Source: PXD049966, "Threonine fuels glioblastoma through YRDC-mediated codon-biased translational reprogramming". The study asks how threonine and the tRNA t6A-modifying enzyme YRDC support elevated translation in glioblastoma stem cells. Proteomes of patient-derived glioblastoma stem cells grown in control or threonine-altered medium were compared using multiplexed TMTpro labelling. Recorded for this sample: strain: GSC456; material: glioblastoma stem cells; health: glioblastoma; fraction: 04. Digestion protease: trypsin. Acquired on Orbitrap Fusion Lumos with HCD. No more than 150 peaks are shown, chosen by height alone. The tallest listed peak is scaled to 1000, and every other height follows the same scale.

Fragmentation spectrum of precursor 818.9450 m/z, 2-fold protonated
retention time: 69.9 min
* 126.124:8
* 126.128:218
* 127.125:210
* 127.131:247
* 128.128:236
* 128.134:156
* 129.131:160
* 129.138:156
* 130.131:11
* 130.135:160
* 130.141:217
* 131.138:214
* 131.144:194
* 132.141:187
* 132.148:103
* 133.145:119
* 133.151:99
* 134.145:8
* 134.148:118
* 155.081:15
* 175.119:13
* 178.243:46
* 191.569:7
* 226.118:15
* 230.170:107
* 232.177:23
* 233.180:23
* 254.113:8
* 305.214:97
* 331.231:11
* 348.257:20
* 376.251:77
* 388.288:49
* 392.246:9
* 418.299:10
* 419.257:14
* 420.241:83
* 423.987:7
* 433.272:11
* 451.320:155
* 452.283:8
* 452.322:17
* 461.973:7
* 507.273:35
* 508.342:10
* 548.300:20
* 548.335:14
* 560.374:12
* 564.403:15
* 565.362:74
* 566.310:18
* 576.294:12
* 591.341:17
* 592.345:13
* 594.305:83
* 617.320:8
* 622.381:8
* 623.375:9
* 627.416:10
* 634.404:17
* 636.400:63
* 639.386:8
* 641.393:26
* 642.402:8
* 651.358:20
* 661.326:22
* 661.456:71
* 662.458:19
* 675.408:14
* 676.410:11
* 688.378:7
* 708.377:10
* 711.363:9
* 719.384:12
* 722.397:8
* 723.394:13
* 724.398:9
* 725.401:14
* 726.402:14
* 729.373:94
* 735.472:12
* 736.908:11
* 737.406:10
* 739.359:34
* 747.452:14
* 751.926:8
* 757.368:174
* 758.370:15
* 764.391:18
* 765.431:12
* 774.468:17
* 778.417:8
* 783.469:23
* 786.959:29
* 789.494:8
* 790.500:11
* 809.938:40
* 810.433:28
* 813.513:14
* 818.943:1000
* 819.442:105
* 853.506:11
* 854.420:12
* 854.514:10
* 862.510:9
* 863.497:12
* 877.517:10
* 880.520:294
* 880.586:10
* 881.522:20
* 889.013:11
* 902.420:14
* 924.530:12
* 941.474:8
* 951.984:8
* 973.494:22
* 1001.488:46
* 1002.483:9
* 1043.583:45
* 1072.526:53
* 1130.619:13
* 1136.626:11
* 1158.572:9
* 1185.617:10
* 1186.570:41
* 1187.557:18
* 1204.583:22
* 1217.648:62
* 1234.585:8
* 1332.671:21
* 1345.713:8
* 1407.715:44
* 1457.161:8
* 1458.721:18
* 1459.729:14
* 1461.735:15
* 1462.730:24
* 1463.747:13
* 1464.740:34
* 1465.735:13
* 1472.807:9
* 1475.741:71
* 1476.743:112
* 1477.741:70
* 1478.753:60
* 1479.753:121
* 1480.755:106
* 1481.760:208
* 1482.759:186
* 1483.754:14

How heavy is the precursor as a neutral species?
1635.875 Da, which is the difference m/z − 1.00728 multiplied by 2.

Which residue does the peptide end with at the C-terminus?
K, that is, lysine.

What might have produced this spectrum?
[+304.2071]-DSSYPFANK[+304.2071]
Confidence: 0.99

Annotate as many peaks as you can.
451.320 y1 | 565.362 y2 | 636.400 y3 | 783.469 y4 | 880.520 y5 | 1043.583 y6 | 1130.619 y7 | 1217.648 y8 | 420.241 b1 | 507.273 b2 | 594.305 b3 | 757.368 b4 | 854.420 b5 | 1001.488 b6 | 1072.526 b7 | 1186.570 b8 | 548.335 y2-NH3 | 863.497 y5-NH3 | 576.294 b3-H2O | 739.359 b4-H2O | 392.246 a1 | 566.310 a3 | 729.373 a4 | 973.494 a6 | 1158.572 a8 | 809.938 prec-H2O++ | 818.943 prec++ | 305.214 tag ion | 126.124 tag reporter | 126.128 tag reporter | 127.125 tag reporter | 127.131 tag reporter | 128.128 tag reporter | 128.134 tag reporter | 129.131 tag reporter | 129.138 tag reporter | 130.131 tag reporter | 130.135 tag reporter | 130.141 tag reporter | 131.138 tag reporter | 131.144 tag reporter | 132.141 tag reporter | 132.148 tag reporter | 133.145 tag reporter | 133.151 tag reporter | 134.145 tag reporter | 134.148 tag reporter | 452.322 y1 13C | 758.370 b4 13C | 810.433 prec-H2O++ 13C | 819.442 prec++ 13C | 881.522 y5 13C | 1002.483 b6 13C